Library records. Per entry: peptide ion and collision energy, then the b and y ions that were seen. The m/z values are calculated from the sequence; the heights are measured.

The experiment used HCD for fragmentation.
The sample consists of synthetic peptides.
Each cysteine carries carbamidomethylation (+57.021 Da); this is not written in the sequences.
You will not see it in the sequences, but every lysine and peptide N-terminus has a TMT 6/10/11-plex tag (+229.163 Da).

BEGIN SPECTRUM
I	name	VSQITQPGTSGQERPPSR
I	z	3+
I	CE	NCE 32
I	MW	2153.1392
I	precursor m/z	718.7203
ProductMz, RelativeIntensity, Annotation
175.1190, 43, y1
306.6824, 57, y5^2
329.2386, 43, b1
456.2565, 86, y4
544.3292, 57, b3
634.8207, 43, y12^2
657.4133, 43, b4
749.3738, 29, y14^2
758.4610, 43, b5
805.9159, 14, y15^2
849.9523, 57, b14^2
886.5195, 71, b6
913.4612, 100, y17^2
990.5211, 43, b17^2
1268.6342, 14, y12
END SPECTRUM

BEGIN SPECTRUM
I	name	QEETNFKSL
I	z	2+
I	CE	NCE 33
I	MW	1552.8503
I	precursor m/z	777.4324
ProductMz, RelativeIntensity, Annotation
358.2288, 67, b1
487.2714, 56, b2
576.3918, 33, y3
616.3140, 44, b3
668.3691, 100, b7^2
711.8851, 56, b8^2
717.3616, 22, b4
723.4603, 22, y4
831.4046, 22, b5
837.5032, 22, y5
938.5508, 33, y6
978.4730, 22, b6
1067.5934, 22, y7
1196.6360, 33, y8
END SPECTRUM

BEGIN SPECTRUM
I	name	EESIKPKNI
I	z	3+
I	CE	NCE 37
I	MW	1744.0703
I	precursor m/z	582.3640
ProductMz, RelativeIntensity, Annotation
350.7314, 1, y4^2
359.2128, 36, b1
488.2554, 32, b2
523.3184, 87, b5^2
529.3604, 31, y5^2
571.8447, 3, b6^2
575.2874, 26, b3
585.9023, 15, y6^2
603.4027, 9, y3
629.4184, 32, y7^2
688.3715, 16, b4
693.9397, 29, y8^2
700.4555, 100, y4
750.4736, 2, b7^2
1045.6294, 8, b5
1057.7134, 5, y5
END SPECTRUM

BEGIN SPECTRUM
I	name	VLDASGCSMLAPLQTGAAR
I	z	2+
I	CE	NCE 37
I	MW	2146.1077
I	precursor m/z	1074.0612
ProductMz, RelativeIntensity, Annotation
175.1190, 17, y1
246.1561, 3, y2
317.1932, 1, y3
329.2386, 64, b1
374.2146, 8, y4
442.3227, 26, b2
475.2623, 9, y5
557.3496, 100, b3
603.3209, 5, y6
628.3867, 20, b4
715.4188, 13, b5
716.4050, 6, y7
772.4402, 7, b6
813.4577, 37, y8
884.4948, 20, y9
932.4709, 8, b7
997.5789, 9, y10
1019.5029, 14, b8
1128.6194, 6, y11
1150.5435, 15, b9
1215.6514, 9, y12
1263.6274, 15, b10
1334.6646, 12, b11
1375.6820, 2, y13
1432.7035, 9, y14
1519.7356, 7, y15
1590.7727, 14, y16
1705.7996, 4, y17
1818.8837, 5, y18
END SPECTRUM